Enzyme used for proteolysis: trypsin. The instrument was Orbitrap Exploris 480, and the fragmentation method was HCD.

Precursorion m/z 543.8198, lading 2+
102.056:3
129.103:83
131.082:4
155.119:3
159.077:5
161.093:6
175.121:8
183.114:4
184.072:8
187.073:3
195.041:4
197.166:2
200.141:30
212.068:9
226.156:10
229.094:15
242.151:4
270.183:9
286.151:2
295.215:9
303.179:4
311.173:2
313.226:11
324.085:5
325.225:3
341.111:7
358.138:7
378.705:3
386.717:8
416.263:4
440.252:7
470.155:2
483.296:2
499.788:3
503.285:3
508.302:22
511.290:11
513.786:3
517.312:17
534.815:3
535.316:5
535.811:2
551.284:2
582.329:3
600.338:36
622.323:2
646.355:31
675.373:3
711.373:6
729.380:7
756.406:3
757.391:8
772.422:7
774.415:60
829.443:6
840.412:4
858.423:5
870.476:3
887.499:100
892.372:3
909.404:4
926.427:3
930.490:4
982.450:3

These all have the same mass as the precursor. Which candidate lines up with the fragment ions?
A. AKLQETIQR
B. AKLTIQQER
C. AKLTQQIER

A

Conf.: 0.99
Assignments:
- immonium E, 102.06
- y1, 175.12
- b2-NH3, 183.11
- b2, 200.14
- internal-LQ, 242.15
- y2-NH3, 286.15
- b3-H2O, 295.22
- y2, 303.18
- b3, 313.23
- y6-H2O++, 378.71
- y3, 416.26
- y8-NH3++, 499.79
- y8++, 508.30
- y4, 517.31
- parent-H2O++, 534.82
- y5, 646.36
- y6-H2O, 756.41
- y6-NH3, 757.39
- y6, 774.42
- y7-NH3, 870.48
- y7, 887.50